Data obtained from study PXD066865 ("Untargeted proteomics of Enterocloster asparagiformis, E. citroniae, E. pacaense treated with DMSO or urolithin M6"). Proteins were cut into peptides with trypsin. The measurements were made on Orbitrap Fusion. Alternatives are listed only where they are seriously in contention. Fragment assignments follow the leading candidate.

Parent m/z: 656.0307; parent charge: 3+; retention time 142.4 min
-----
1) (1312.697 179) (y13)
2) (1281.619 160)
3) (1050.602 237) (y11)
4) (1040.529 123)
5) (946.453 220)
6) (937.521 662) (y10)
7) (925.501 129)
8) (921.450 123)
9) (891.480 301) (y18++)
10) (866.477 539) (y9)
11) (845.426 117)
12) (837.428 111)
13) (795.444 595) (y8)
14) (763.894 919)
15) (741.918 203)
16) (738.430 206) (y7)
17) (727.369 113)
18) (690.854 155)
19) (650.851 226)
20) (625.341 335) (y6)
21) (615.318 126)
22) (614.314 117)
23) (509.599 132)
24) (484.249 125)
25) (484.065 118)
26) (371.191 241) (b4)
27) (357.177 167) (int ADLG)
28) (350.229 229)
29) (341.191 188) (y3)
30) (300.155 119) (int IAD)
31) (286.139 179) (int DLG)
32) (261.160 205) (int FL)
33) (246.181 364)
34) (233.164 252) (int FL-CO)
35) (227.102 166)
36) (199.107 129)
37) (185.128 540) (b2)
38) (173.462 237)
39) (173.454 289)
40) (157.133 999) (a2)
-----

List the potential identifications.
AIADLGIDFLAAGIGNIHGK
Estimated probability: 0.99

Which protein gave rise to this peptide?
Class II fructose-1,6-bisphosphate aldolase (fba, A0A3E2VSQ5, Enterocloster citroniae), residues 160 to 179 (shared; other genes: 2).

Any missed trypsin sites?
None were missed.

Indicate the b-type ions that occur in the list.
b2 and b4.

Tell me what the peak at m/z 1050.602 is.
Peak m/z 1050.602 -> y11: the last 11 residues (LAAGIGNIHGK), charge 1+.